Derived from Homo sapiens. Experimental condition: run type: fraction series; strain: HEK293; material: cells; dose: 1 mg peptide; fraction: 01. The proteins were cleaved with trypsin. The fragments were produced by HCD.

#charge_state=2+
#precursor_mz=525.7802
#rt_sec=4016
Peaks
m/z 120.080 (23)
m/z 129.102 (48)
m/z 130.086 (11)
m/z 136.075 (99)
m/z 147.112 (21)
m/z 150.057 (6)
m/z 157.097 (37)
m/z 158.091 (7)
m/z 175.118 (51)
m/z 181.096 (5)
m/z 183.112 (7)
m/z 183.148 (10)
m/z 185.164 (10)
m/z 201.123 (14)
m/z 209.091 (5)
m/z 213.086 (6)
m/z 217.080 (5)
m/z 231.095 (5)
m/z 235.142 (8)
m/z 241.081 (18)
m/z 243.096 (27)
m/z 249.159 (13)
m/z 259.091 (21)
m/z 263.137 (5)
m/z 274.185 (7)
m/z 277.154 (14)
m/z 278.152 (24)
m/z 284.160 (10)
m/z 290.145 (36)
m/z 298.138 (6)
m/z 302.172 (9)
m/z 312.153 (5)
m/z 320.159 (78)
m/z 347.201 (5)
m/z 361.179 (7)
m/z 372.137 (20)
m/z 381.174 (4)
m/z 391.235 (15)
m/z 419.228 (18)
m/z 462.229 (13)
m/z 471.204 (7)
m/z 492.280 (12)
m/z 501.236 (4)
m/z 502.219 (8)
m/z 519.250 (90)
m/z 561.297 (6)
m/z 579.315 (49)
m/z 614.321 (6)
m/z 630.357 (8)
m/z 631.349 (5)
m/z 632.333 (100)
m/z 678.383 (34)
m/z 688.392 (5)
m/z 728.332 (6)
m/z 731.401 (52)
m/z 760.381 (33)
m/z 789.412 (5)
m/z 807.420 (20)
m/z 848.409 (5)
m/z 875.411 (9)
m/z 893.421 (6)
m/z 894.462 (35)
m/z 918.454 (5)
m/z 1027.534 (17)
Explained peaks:
- y1, 175.118
- y3, 361.179
- y4, 462.229
- y5, 519.250
- y6, 632.333
- y7, 731.401
- y8, 894.462
- b1, 157.097
- b2, 320.159
- b3, 419.228
- y1-17, 158.091
- y5-18, 501.236
- y5-17, 502.219
- y6-18, 614.321
- a1, 129.102
- a3, 391.235
- YV-28 internal, 235.142
- YV internal, 263.137
- imm Y, 136.075
Proposed peptide: [Carbamyl]-LYVIGTGER
Confidence: 99%
Mods: carbamylation on the N-terminus | Monoisotopic mass: 1049.5506 Da | Bonds covered: 7 of 8 | Neutral mass: 1049.546 Da | Residues whose order the peaks leave open: G7-E8